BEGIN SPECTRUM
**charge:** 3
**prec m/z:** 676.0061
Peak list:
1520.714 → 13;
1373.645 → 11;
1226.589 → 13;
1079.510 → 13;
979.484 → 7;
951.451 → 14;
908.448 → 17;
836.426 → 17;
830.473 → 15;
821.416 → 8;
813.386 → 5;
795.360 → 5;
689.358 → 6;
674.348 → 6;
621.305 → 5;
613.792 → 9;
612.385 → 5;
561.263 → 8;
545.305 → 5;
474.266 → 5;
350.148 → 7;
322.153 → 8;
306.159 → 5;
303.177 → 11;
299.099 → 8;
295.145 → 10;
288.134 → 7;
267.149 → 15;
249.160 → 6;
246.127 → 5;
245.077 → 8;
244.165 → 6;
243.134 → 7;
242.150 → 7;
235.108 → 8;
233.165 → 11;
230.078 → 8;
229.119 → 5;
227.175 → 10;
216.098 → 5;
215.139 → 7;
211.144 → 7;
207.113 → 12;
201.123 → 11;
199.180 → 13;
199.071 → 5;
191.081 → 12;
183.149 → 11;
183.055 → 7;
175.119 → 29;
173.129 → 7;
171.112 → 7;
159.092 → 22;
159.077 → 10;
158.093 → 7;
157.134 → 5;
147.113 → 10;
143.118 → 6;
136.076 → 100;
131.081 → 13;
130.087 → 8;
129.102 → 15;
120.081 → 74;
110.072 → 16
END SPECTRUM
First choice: DNSILLESLDLSHN(+0.98)EIGR [toss-up, 45%] or DNSLLLESLDLSHN(+0.98)EIGR [long shot, 25%]
I/L variants: identical fragment masses.
Observed mass: 2024.996 Da
Matched peaks under the best match:
| m/z | ion |
|---|---|
| 110.072 | immonium H |
| 158.093 | y1-NH3 |
| 175.119 | y1 |
| 230.078 | b2 |
| 295.145 | y5(2+) |
| 299.099 | b3-H2O |
| 474.266 | y4 |
| 621.305 | y11(2+) |
| 795.360 | y7-H2O |
| 813.386 | y7 |
| 908.448 | y8-H2O |

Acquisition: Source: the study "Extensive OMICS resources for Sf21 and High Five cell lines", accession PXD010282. The study covers Spodoptera frugiperda and Trichoplusia ni. Sample details: strain: Sf21; material: cells; extract: tryptic peptides, high pH reversed-phase prefractionated; method: MaxQuant Andromeda peak list, HCD FTMS. Digested with trypsin. Multiply charged fragments may be listed at their singly charged m/z, since the data were charge-deconvoluted.